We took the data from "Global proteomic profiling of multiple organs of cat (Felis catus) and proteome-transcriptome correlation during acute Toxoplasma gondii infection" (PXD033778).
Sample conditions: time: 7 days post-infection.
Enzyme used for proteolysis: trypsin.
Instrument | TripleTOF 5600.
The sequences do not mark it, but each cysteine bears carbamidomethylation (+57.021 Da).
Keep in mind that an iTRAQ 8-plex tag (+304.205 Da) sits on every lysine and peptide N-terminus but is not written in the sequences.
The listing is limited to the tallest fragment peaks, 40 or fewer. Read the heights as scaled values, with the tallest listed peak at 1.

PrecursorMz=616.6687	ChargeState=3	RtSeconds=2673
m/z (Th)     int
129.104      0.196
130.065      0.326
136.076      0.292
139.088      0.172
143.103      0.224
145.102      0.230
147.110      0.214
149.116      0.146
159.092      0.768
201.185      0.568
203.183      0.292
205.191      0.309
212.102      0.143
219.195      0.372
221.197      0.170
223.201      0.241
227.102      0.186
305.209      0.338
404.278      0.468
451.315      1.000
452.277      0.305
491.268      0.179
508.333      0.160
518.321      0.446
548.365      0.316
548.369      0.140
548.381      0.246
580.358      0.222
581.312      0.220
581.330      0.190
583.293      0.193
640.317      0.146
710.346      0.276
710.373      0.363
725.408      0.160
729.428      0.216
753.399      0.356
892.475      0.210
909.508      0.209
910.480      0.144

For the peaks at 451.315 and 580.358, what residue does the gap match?
The residue mass of glutamate (E) is 129.043, which matches the gap of 129.043.

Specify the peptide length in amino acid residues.
It has 10 residues.

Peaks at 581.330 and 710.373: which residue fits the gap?
A difference of 129.043 is observed; it matches glutamate (E), residue mass 129.043.

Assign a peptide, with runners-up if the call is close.
1. FEELSAWTEK | 99%

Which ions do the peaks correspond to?
451.32	y1 +K
580.36	y2 +E
452.28	b1 +F
581.33	b2 +E
710.37	b3 +E
910.48	b5 +LS
892.48	b5-H2O
159.09	immonium W
305.21	tag ion

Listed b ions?
b1, b2, b3 and b5.

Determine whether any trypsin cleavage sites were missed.
Zero.